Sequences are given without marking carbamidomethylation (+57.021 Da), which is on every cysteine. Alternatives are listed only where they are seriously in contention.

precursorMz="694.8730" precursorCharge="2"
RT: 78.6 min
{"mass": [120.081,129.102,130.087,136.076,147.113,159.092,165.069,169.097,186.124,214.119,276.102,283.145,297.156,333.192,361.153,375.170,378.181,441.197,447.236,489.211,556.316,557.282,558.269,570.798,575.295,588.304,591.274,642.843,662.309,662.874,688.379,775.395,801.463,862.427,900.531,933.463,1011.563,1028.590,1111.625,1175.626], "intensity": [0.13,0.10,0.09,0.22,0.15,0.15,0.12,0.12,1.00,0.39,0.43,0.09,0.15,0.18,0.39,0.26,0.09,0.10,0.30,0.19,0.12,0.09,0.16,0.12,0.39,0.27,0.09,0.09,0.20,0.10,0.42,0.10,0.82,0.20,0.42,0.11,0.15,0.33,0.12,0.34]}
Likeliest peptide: NVM[+15.9949]QVLIQNWK
Conf.: 0.99
Could also be: none close
Modifications: oxidation on M3; Error: +2.3 ppm; Explained intensity: 76%; Organism: Pristionchus pacificus; Neutral mass: 1387.731 Da
Fragment matches: {"y1+ +K": 147.113, "y2+ +W": 333.192, "y3+ +N": 447.236, "y4+ +Q": 575.295, "y5+ +I": 688.379, "y6+ +L": 801.463, "y7+ +V": 900.531, "y8+ +Q": 1028.590, "y9+ +M[+15.9949]": 1175.626, "b2+ +NV": 214.119, "b3+ +M[+15.9949]": 361.153, "b4+ +Q": 489.211, "y1-H2O+": 129.102, "y1-NH3+": 130.087, "y4-H2O+": 557.282, "y4-NH3+": 558.269, "y8-NH3+": 1011.563, "y9-CH4SO+": 1111.625, "b3-CH4SO+": 297.156, "a2+": 186.124, "parent-CH4SO++": 662.874, "int. M[+15.9949]Q": 276.102, "int. VM[+15.9949]Q": 375.170, "immonium W": 159.092}

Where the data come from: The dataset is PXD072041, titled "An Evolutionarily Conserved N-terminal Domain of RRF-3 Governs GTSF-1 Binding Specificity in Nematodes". Species in the dataset: Caenorhabditis briggsae and Pristionchus pacificus. Protease used: trypsin. Instrument used: Q Exactive Plus. Fragmentation used: HCD.